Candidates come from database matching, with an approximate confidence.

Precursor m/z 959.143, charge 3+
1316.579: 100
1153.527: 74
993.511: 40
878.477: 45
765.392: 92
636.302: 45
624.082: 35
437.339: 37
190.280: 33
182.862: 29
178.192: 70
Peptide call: IKEETLNDKVEFLYC[Carbamidomethyl]DLASMTSIR [60%]
Peak annotations: y11+ (1316.579), y7+ (765.392), y10+ (1153.527), y8+ (878.477), y9+ (993.511)

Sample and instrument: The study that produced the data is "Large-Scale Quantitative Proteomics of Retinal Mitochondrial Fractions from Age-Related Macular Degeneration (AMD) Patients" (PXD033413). Biological source: Homo sapiens. Recorded for this sample: material: retinal pigment epithelium, organelle-enriched fraction; clinical group: early AMD (Minnesota Grading System stage 2). Digestion protease: trypsin. The data come from Orbitrap Fusion Lumos.